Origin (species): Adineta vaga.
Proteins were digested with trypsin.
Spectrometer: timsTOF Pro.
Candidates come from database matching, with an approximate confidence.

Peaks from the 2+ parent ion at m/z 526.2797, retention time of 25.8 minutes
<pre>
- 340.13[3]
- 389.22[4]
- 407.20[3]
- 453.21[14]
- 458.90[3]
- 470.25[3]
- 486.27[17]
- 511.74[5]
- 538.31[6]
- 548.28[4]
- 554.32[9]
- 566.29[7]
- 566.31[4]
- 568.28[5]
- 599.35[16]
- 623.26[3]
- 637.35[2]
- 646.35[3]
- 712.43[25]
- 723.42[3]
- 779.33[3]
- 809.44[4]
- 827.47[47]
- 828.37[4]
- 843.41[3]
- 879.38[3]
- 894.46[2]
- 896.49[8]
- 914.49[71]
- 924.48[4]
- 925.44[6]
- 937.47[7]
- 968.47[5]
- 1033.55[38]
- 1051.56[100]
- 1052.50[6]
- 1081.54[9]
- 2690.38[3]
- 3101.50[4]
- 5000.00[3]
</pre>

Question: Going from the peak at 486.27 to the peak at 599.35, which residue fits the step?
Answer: The separation is 113.08, consistent with leucine or isoleucine (L/I) at residue mass 113.08.

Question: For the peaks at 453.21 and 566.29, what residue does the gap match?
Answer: The residue matching the gap of 113.08 is leucine or isoleucine (L/I), residue mass 113.08.

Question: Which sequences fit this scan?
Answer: HSDILPVDR
P(correct): 99%

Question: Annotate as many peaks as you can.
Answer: 340.13 (b3) | 389.22 (y3) | 453.21 (b4) | 486.27 (y4) | 548.28 (b5-H2O) | 566.29 (b5) | 599.35 (y5) | 712.43 (y6) | 809.44 (y7-H2O) | 827.47 (y7) | 896.49 (y8-H2O) | 914.49 (y8) | 1051.56 (precursor)

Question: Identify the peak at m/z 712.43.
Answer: The ion y6 gives the peak at m/z 712.43; it corresponds to the last 6 residues (ILPVDR), charge 1+.